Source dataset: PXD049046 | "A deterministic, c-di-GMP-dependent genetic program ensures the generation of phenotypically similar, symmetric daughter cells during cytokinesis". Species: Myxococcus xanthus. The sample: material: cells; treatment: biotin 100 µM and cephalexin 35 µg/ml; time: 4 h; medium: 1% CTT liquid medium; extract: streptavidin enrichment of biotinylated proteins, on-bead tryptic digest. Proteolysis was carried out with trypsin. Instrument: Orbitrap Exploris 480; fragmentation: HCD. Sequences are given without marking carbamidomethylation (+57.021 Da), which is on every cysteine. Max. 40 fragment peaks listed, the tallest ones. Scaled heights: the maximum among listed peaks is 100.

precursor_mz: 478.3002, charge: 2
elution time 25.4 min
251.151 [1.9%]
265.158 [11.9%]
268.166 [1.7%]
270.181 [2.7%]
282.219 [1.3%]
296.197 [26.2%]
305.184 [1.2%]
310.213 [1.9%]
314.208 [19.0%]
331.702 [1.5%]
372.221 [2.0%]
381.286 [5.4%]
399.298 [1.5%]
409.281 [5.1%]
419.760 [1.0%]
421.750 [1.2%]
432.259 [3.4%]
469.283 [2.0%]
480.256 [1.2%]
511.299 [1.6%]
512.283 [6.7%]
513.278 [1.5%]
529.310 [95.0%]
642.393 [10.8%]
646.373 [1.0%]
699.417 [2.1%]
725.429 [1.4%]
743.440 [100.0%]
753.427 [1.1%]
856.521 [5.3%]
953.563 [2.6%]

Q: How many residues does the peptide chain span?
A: 9 residues long.

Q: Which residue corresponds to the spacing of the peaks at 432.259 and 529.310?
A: A difference of 97.051 is observed; it matches proline (P), residue mass 97.053.

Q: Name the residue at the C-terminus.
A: Arginine, symbol R.

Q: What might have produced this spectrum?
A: VITIPGLSR
Certainty: 0.99
Next best: none

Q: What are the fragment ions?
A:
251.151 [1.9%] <?>
265.158 [11.9%] <y5^2>
268.166 [1.7%] <int(IPG)>
270.181 [2.7%] <?>
282.219 [1.3%] <?>
296.197 [26.2%] <b3-H2O>
305.184 [1.2%] <?>
310.213 [1.9%] <?>
314.208 [19.0%] <b3>
331.702 [1.5%] <?>
372.221 [2.0%] <y7^2>
381.286 [5.4%] <?>
399.298 [1.5%] <?>
409.281 [5.1%] <b4-H2O>
419.760 [1.0%] <y8-H2O^2>
421.750 [1.2%] <?>
432.259 [3.4%] <y4>
469.283 [2.0%] <?>
480.256 [1.2%] <?>
511.299 [1.6%] <y5-H2O>
512.283 [6.7%] <y5-NH3>
513.278 [1.5%] <?>
529.310 [95.0%] <y5>
642.393 [10.8%] <y6>
646.373 [1.0%] <?>
699.417 [2.1%] <?>
725.429 [1.4%] <y7-H2O>
743.440 [100.0%] <y7>
753.427 [1.1%] <?>
856.521 [5.3%] <y8>
953.563 [2.6%] <?>
Apparently also in the isolation window: TQIHPLPDLLGTK (3+), giving y3 (305.184); b4 (480.256); y6 (646.373); y9 (953.563)